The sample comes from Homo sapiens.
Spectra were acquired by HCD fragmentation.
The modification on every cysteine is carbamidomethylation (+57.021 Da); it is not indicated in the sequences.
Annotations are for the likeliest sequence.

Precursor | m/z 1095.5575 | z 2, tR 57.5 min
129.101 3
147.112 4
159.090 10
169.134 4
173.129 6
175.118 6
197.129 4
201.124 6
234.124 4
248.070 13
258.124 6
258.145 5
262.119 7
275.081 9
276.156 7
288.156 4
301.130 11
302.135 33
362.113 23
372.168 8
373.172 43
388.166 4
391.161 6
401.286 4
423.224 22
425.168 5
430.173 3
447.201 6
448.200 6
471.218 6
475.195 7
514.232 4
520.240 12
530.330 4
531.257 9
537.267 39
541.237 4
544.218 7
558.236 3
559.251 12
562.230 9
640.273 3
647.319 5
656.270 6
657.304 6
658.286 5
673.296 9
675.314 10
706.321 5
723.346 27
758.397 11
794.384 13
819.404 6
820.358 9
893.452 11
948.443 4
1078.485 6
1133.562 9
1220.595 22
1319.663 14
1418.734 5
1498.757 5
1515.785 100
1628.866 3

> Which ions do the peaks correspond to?
y1 +R: 175.118
y3 +II: 401.286
y4 +E: 530.330
y6 +CE: 819.404
y7 +E: 948.443
y9 +GK: 1133.562
y10 +S: 1220.595
y11 +V: 1319.663
y12 +V: 1418.734
y13 +P: 1515.785
y13++: 758.397
y14 +I: 1628.866
b2 +TV: 201.124
b3 +S: 288.156
b5 +CN: 562.230
b6 +I: 675.314
y13-NH3: 1498.757
b4-H2O: 430.173
b5-H2O: 544.218
b6-H2O: 657.304
b6-NH3: 658.286
a2: 173.129
a6: 647.319
int(SCN): 362.113
int(CNI): 388.166
int(SCNI): 475.195

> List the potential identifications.
TVSCNIPVVSGKECEEIIR
Estimated confidence: 90%
Lower-ranked matches: none

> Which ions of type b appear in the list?
b2, b3, b5 and b6.

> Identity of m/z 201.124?
It is b2 at m/z 201.124: the first 2 residues (TV), charge 1+.